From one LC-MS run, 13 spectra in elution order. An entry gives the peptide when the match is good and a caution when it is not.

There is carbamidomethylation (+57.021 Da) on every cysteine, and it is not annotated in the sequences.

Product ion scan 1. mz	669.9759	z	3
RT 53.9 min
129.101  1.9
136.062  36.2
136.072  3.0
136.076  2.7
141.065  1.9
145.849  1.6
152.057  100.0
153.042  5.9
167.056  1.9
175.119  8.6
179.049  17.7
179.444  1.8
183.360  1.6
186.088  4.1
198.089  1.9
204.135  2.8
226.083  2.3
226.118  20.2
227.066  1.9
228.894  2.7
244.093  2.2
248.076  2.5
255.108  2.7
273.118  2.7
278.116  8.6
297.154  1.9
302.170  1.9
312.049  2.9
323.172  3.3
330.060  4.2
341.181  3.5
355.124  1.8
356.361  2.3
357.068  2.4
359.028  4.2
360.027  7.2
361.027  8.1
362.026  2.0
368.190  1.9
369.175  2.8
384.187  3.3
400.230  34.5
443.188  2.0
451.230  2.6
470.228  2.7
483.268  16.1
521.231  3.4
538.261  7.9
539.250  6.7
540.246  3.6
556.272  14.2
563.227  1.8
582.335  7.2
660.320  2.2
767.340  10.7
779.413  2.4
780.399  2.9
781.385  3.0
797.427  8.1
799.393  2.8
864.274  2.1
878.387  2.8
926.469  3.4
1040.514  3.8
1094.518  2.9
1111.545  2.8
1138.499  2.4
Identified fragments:
mz,ion
175.12,y1
186.09,b2
255.11,b3-18
273.12,b3
297.15,int. PQA
302.17,int. SIT
368.19,b4-18
369.18,b4-17
384.19,int. SPQA
400.23,y3
443.19,int. QANE
470.23,b5-17
483.27,y4-98
556.27,b6-18
563.23,y4-18
582.34,y5-98
767.34,y6
781.39,b8-18
797.43,y7-98
799.39,b8
878.39,y7-17
926.47,y8-98
1040.51,y9-98
1111.55,y10-98
1138.50,y9
Match: QGSITSPQANEQSVT[Phospho]PQR
Certainty: 0.99
Runners-up: -
Mods: phosphorylation on T15 | Precursor neutral mass: 2006.906 Da

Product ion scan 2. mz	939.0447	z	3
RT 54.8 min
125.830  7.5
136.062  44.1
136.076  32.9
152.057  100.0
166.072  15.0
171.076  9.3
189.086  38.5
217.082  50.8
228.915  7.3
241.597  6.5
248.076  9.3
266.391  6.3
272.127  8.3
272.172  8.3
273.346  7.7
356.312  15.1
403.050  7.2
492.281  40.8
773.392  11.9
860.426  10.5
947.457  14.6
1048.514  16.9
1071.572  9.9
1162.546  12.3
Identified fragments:
mz,ion
136.08,Imm-Y
189.09,a2
217.08,b2
492.28,y4
773.39,y7
860.43,y8
947.46,y9
1048.51,y10
1162.55,y11
Match: SETS[Phospho]TSDNTETYQENTSSSGHPTFK
Certainty: 0.20
Runners-up: SETSTS[Phospho]DNTETYQENTSSSGHPTFK (prob. 0.15); SETST[Phospho]SDNTETYQENTSSSGHPTFK (prob. 0.10); SETSTSDNTET[Phospho]YQENTSSSGHPTFK (prob. 0.10)
The doubt is over which residue is modified.
Precursor neutral mass: 2814.112 Da

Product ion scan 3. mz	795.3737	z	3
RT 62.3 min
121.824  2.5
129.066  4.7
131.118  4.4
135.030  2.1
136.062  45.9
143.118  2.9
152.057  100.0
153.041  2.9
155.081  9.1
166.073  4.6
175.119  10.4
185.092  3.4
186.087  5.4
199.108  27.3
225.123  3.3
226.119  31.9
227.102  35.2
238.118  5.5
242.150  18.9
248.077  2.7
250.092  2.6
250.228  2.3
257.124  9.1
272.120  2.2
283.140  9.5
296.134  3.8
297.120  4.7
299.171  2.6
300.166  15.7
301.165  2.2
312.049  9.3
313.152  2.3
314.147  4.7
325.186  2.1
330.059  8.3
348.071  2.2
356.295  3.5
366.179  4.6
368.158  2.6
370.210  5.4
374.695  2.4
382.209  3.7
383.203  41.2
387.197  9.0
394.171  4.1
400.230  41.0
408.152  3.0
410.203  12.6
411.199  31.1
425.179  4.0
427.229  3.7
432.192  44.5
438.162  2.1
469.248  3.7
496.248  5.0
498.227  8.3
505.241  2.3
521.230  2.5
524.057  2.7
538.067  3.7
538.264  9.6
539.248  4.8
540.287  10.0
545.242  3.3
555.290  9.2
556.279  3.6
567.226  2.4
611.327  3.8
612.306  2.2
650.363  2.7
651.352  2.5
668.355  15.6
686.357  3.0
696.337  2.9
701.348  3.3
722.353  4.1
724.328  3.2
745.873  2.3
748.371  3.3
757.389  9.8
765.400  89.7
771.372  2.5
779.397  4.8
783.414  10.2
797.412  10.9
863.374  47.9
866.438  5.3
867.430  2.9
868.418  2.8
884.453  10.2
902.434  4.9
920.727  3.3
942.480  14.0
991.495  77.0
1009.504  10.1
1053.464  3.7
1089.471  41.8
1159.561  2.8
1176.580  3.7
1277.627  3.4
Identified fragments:
mz,ion
175.12,y1
226.12,b2
283.14,b3
521.23,y4-17
538.26,y4
779.40,b15(2+)
Match: QPGRSLASVARMSTDECSEFR
Certainty: 0.35
Runners-up: -
Precursor neutral mass: 2383.099 Da

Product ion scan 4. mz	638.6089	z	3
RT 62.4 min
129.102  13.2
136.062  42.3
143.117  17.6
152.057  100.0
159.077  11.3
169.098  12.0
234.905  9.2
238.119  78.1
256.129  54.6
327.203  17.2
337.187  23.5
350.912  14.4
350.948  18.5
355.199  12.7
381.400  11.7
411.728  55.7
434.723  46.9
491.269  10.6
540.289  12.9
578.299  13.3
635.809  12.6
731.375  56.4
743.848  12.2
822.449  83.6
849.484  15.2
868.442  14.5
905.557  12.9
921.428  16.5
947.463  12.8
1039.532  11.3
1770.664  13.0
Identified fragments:
mz,ion
434.72,y9(2+)
491.27,y10(2+)
578.30,y12(2+)
635.81,y13(2+)
731.38,y8
743.85,y15-98(2+)
868.44,y9
Match: NSQS[Phospho]FDSSLHGAGNGISR
Certainty: 0.70
Runners-up: NS[Phospho]QSFDSSLHGAGNGISR (prob. 0.15)
The doubt is over which residue is modified.
Precursor neutral mass: 1912.805 Da

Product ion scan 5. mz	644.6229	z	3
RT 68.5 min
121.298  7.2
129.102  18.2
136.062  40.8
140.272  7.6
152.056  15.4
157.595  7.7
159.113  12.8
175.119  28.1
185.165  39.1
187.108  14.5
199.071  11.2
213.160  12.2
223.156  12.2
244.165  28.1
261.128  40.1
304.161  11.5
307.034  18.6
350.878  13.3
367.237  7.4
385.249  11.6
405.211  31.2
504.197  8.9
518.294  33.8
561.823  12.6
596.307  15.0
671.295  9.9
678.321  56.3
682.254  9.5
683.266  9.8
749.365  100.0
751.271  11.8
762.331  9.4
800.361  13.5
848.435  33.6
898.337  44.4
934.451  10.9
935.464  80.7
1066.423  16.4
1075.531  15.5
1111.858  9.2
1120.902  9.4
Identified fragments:
mz,ion
159.11,int. VS-28
175.12,y1
187.11,int. VS
304.16,y2
405.21,y3
518.29,y4
678.32,y5
682.25,b7
749.37,y6
751.27,b8-18
800.36,b9-98
848.44,y7
898.34,b9
935.46,y8
1066.42,b11-18
Match: KGSS[Phospho]GNASEVSVACLTER
Certainty: 0.50
Runners-up: KGS[Phospho]SGNASEVSVACLTER (prob. 0.50)
The doubt is over which residue is modified.
Precursor neutral mass: 1930.847 Da

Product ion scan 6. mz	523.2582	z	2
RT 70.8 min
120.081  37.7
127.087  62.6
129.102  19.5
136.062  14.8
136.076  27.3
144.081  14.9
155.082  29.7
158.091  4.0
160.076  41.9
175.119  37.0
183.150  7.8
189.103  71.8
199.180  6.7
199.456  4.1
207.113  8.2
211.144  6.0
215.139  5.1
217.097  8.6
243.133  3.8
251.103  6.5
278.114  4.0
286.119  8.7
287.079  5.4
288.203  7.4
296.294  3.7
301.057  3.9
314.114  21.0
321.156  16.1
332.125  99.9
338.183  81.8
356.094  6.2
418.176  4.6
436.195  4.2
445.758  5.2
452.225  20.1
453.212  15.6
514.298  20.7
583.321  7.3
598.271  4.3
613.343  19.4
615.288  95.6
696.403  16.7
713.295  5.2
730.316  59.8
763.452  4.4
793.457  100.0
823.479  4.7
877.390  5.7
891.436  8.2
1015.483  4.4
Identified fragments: no ion series assigned
Match: not identified
Precursor neutral mass: 1044.502 Da

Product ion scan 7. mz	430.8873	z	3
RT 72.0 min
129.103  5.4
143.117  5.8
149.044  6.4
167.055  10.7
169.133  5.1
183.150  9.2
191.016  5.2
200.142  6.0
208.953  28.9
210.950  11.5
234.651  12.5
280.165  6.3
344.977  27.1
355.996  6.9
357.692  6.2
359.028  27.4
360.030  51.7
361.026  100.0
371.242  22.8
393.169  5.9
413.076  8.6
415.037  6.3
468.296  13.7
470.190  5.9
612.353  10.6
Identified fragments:
mz,ion
234.65,y4(2+)
371.24,y3
468.30,y4
612.35,y6
Match: STS[Phospho]PIIGSPPVR
Certainty: 0.50
Runners-up: STSPIIGS[Phospho]PPVR (prob. 0.15); S[Phospho]TSPIIGSPPVR (prob. 0.10); ST[Phospho]SPIIGSPPVR (prob. 0.10)
The doubt is over which residue is modified.
Precursor neutral mass: 1289.640 Da

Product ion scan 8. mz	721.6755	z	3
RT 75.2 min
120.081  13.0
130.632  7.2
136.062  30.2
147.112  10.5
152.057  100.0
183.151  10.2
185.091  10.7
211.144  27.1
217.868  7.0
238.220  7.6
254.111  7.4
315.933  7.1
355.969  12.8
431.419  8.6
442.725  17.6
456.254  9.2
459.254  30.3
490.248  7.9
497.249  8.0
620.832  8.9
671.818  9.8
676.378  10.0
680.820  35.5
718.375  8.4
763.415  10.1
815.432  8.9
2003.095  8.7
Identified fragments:
mz,ion
120.08,Imm-F
147.11,y1
185.09,b2
442.73,y9-98(2+)
459.25,y4
676.38,b6
718.38,y7
763.42,b7
815.43,y8
Match: SPHQLLSPSSFS[Phospho]PSATPSQK
Certainty: 0.85
Runners-up: -
Mods: phosphorylation on S12 | Precursor neutral mass: 2162.005 Da

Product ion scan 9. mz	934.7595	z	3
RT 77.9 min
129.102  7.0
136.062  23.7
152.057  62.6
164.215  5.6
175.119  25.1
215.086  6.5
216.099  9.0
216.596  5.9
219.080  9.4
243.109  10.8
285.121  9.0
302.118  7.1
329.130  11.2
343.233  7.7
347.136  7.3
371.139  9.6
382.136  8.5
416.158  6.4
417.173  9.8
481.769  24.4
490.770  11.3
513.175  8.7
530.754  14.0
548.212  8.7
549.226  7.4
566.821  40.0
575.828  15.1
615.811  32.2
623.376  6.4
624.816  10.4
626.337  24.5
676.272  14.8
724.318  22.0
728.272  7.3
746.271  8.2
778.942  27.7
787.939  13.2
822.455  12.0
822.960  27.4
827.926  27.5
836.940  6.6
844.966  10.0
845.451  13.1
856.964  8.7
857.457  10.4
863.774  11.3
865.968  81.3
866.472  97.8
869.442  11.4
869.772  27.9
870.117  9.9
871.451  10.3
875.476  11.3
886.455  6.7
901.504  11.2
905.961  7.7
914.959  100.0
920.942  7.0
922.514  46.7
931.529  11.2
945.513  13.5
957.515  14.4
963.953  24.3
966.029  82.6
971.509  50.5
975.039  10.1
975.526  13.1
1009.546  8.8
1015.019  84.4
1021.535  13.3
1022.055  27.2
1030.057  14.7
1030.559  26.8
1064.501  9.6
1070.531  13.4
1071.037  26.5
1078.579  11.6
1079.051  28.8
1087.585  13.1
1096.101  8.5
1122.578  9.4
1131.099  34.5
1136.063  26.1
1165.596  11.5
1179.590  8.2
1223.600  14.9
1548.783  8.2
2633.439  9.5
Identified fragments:
mz,ion
175.12,y1
329.13,b4-18
347.14,b4
416.16,b5-18
417.17,int. SSNQ
490.77,y8-98(2+)
530.75,y8-18(2+)
548.21,b6
575.83,y10-98(2+)
615.81,y10-18(2+)
624.82,y10(2+)
626.34,y5-98
676.27,b7
724.32,y5
746.27,b8-17
787.94,y14-98(2+)
827.93,y14-18(2+)
836.94,y14(2+)
871.45,y15-98(2+)
914.96,y16-98(2+)
963.95,y16(2+)
971.51,y17-98(2+)
1015.02,y18-98(2+)
1079.05,y19-98(2+)
1136.06,y20-98(2+)
1179.59,y21-98(2+)
Match: AGMSSNQSISS[Phospho]PVLDAVPRTPS[Phospho]RER
Certainty: 0.80
Runners-up: AGMSSNQSISSPVLDAVPRT[Phospho]PS[Phospho]RER (prob. 0.10); AGMSSNQSISS[Phospho]PVLDAVPRT[Phospho]PSRER (prob. 0.05)
The doubt is over which residue is modified.
Precursor neutral mass: 2801.257 Da

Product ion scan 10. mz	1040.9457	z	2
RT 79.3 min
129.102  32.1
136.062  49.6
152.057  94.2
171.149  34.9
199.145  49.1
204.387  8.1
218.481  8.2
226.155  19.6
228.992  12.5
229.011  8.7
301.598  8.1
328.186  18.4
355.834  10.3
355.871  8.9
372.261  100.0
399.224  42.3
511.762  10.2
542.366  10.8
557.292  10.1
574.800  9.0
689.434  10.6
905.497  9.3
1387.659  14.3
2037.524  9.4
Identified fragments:
mz,ion
129.10,y1-18
171.15,a2
199.15,b2
226.16,int. PK
328.19,b3
372.26,y3
399.22,b4
542.37,y5
689.43,y6
Match: VVEAVNS[Phospho]DS[Phospho]DSEFGIPKK
Certainty: 0.55
Runners-up: VVEAVNSDS[Phospho]DS[Phospho]EFGIPKK (prob. 0.20); VVEAVNS[Phospho]DSDS[Phospho]EFGIPKK (prob. 0.15)
The doubt is over which residue is modified.
Precursor neutral mass: 2079.877 Da

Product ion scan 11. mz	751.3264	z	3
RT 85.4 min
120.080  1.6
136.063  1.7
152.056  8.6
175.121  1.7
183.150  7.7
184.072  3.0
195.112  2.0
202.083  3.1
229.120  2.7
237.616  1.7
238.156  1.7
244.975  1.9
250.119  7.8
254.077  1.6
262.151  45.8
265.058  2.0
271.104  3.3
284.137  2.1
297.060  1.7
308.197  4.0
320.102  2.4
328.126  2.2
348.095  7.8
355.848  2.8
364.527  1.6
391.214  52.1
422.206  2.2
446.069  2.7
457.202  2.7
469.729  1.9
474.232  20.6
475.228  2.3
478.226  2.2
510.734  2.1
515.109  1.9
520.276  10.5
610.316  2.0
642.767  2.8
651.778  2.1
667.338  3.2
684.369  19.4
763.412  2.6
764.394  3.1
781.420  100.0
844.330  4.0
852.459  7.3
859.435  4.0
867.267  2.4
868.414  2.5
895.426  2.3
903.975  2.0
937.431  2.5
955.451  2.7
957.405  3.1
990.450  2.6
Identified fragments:
mz,ion
175.12,y1
184.07,int. SN-18
195.11,int. PP
202.08,int. SN
237.62,y4(2+)
262.15,y2
265.06,b2
308.20,int. PPI
348.10,b3-98
391.21,y7(2+)
446.07,b3
457.20,y4-17
474.23,y4
520.28,int. PPIPD
667.34,y6-17
684.37,y6
763.41,y7-18
764.39,y7-17
781.42,y7
844.33,b9-98
852.46,y8
867.27,b8-18
895.43,y19-17(2+)
957.41,b10-98
Match: S[Phospho]PT[Phospho]PPSSAGLGSNSAPPIPDSR
Certainty: 0.85
Runners-up: -
Mods: phosphorylation on S1 and phosphorylation on T3 | Precursor neutral mass: 2250.957 Da

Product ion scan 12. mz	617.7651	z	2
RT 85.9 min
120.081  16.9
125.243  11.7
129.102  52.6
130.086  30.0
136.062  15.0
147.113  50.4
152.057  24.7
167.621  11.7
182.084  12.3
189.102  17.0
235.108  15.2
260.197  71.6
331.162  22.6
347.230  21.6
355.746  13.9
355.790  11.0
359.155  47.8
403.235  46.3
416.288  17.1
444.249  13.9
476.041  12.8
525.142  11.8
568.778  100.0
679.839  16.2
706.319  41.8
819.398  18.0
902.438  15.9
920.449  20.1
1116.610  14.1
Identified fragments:
mz,ion
120.08,Imm-F
129.10,y1-18
130.09,y1-17
147.11,y1
235.11,b2
260.20,y2
347.23,y3
568.78,parent-98(2+)
706.32,y6
902.44,y8-98
Match: SFT[Phospho]LDDESLK
Certainty: 0.75
Runners-up: S[Phospho]FTLDDESLK (prob. 0.20)
The doubt is over which residue is modified.
Precursor neutral mass: 1233.516 Da

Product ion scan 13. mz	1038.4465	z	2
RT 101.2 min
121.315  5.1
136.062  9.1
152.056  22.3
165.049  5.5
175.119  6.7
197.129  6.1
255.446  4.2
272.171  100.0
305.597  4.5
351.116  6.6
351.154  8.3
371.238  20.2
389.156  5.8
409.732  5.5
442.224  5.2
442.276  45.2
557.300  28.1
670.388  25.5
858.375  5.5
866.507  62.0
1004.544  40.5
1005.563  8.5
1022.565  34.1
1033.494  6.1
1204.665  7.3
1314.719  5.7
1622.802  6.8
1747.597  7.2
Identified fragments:
mz,ion
175.12,y1
197.13,int. PV
272.17,y2
371.24,y3
442.28,y4
557.30,y5
670.39,y6
858.38,b9-98
866.51,y8
1022.57,y10-98
1033.49,y9
Match: AGMSSNQS[Phospho]ISS[Phospho]PVLDAVPR
Certainty: 0.35
Runners-up: AGMS[Phospho]SNQSISS[Phospho]PVLDAVPR (prob. 0.30); AGMSS[Phospho]NQSISS[Phospho]PVLDAVPR (prob. 0.30)
The doubt is over which residue is modified.
Precursor neutral mass: 2074.878 Da

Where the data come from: This one is from Homo sapiens. The study asks how bone marrow adipocytes change the signalling of acute lymphoblastic leukaemia cells. Nalm-6 cells were co-cultured with 3T3-L1 adipocytes or pre-adipocytes for 24 or 72 h, then profiled by label-free phosphoproteomics. There were two biological replicates per condition, each injected twice. Digestion enzyme: trypsin. Instrument and fragmentation method: Q Exactive, HCD.